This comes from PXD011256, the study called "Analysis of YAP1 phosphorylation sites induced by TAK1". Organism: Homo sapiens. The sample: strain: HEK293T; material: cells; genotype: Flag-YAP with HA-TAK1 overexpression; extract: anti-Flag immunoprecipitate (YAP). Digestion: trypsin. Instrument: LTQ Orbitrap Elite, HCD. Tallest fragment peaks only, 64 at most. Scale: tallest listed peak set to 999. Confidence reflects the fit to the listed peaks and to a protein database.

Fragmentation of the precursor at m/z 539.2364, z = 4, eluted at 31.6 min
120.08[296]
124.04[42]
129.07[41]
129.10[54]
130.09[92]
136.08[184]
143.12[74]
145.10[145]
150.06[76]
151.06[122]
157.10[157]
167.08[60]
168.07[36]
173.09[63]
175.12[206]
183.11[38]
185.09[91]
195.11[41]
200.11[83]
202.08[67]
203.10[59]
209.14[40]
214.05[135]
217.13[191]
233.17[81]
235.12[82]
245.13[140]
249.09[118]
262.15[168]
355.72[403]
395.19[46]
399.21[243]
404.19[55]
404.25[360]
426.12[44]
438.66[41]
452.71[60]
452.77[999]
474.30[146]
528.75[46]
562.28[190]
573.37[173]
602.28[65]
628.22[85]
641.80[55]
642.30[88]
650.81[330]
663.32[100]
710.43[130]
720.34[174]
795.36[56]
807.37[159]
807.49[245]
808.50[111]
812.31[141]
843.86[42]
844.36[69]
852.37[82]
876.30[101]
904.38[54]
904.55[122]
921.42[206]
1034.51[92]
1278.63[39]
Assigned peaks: y_1 (175.12), y_2 (262.15), y_3 (399.21), y_3^2 (200.11), y_4 (562.28), y_5 (663.32), y_6 (720.34), y_7 (807.37), y_7^2 (404.19), y_8 (921.42), y_9 (1034.51), y_11 (1278.63), y_14^2 (795.36), y_15^2 (852.37), b_2 (249.09), b_8 (876.30), y_7-18^2 (395.19), y_8-17^2 (452.71), y_15-17^2 (843.86), b_2-64 (185.09), b_8-64 (812.31), NSSD[Cation:Na] internal (426.12), Imm-F (120.08), Imm-Y (136.08)
Shortlist:
  TM[Oxidation]TTNSSDPFLNSGTYHSR with a sodium ion in place of a proton (+21.982 Da); the site is not settled, probability 0.90
Source protein: Transcriptional coactivator YAP1 (YAP1, P46937)
Protein positions: 376-394
Organism: Homo sapiens
Neutral mass: 2152.916 Da